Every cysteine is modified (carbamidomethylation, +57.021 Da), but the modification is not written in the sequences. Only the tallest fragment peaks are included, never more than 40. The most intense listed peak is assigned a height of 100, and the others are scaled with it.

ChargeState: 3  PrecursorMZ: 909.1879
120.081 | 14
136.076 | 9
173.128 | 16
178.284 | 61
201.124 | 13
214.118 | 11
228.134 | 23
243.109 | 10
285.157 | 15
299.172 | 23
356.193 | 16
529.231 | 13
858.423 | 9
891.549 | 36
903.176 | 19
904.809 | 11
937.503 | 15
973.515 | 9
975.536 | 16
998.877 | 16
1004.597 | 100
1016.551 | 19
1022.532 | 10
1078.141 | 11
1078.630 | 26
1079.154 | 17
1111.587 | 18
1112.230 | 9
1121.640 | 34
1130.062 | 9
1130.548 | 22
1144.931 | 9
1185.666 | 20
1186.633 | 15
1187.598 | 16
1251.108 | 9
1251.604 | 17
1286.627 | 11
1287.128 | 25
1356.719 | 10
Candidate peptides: {"QNLQSFPEPLIIPVLYLTNLTRR": "90%"}
Modifications: none
Monoisotopic mass: 2724.5327 Da
Share of listed intensity explained: 35%
Cleavages seen: 6 of 22
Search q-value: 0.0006
Protein's organism: Mus musculus
Measured neutral mass: 2724.542 Da
Stretches of unproven order: Q1-N2, P7-E8, P9-R23
Fragment annotation: y15 2+ at 891.55 | y17 2+ at 1004.60 | y18 2+ at 1078.14 | y19 2+ at 1121.64 | y20 2+ at 1185.67 | b2 at 243.11 | b3 at 356.19 | precursor-H2O 3+ at 903.18 | Imm-F at 120.08 | Imm-Y at 136.08

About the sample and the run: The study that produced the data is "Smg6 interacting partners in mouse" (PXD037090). The analysed material came from Mus musculus. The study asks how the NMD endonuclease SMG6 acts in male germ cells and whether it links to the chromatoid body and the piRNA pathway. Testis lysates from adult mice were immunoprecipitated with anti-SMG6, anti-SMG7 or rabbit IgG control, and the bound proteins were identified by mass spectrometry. Sample conditions: material: chromatoid body from testis; genotype: control (Smg6 floxed, Ngn3-Cre negative); extract: DDX4 immunoprecipitation (chromatoid body isolation). Digestion: trypsin. Instrument = LTQ Orbitrap Elite; fragmentation = HCD.